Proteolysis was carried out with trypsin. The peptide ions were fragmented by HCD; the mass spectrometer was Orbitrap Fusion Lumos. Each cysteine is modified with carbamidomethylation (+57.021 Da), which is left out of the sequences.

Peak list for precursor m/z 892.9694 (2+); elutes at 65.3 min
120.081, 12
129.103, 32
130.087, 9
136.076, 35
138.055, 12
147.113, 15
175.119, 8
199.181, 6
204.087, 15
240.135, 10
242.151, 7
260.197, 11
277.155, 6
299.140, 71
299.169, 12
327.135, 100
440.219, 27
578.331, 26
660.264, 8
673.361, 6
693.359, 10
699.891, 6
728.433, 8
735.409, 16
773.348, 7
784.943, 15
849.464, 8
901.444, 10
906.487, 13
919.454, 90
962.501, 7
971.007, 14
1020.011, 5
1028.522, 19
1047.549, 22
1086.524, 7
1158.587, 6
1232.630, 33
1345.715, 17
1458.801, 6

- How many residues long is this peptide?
  Residue count: 16.

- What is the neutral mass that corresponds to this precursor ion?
  Multiplying (m/z − 1.00728) by 2 gives a neutral mass of 1783.924 Da.

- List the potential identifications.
  YYILGQKPEDGGGFLK 99%

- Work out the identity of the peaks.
  120.081: immonium F | 129.103: y1-H2O | 130.087: y1-NH3 | 136.076: immonium Y | 147.113: y1 | 260.197: y2 | 277.155: internal YI | 299.140: a2 | 299.169: internal LGQ | 327.135: b2 | 440.219: b3 | 578.331: y6 | 673.361: y13++ | 693.359: y7 | 901.444: y9-H2O | 919.454: y9 | 1047.549: y10 | 1158.587: y11-NH3 | 1232.630: y12 | 1345.715: y13 | 1458.801: y14

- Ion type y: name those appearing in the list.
  y1, y2, y6, y7, y9, y10, y12, y13 and y14.

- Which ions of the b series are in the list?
  b2 and b3.